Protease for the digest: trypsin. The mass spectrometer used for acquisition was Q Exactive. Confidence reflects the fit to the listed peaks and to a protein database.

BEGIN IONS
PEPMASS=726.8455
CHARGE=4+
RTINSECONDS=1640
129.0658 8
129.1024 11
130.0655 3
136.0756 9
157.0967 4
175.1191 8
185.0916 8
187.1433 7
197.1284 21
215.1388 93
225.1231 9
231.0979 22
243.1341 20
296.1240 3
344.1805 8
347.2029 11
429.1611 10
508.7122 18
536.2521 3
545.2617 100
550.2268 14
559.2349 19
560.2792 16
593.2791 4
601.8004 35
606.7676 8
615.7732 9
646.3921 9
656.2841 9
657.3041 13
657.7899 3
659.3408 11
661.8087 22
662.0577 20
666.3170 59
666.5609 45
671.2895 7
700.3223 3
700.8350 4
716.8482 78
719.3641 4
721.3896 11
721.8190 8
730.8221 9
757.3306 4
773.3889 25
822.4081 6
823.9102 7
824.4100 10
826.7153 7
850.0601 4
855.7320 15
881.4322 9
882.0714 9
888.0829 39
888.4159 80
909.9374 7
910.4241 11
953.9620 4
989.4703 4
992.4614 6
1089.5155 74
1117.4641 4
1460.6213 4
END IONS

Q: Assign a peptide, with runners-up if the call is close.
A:
1) ELPSEDKEASGDTLTEIPSGEKEDTAR (confidence 99%)

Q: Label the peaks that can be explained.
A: 157.10 = internal-PS-CO | 175.12 = y1 | 185.09 = internal-PS | 215.14 = a2 | 225.12 = b2-H2O | 231.10 = internal-TE | 243.13 = b2 | 344.18 = internal-LTE | 347.20 = y3 | 429.16 = internal-PSED | 536.25 = y10-H2O(2+) | 545.26 = y10(2+) | 601.80 = y11(2+) | 666.32 = y12(2+) | 671.29 = b6 | 716.85 = y13(2+) | 719.36 = y6 | 773.39 = y14(2+) | 823.91 = y15(2+) | 824.41 = y15(2+) iso1 | 826.72 = y23(3+) | 855.73 = y24(3+) | 881.43 = y16(2+) | 888.08 = y25(3+) | 888.42 = y8-NH3 | 909.94 = y17(2+) | 910.42 = b8-H2O | 992.46 = y9 | 1089.52 = y10

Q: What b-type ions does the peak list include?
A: b2 and b6.

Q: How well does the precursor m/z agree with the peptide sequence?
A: Calc. m/z 726.8453, error +0.3 ppm.

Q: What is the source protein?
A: Transmembrane protein (TGRH88_001340, A0A7J6KEW0), residues 883 to 909.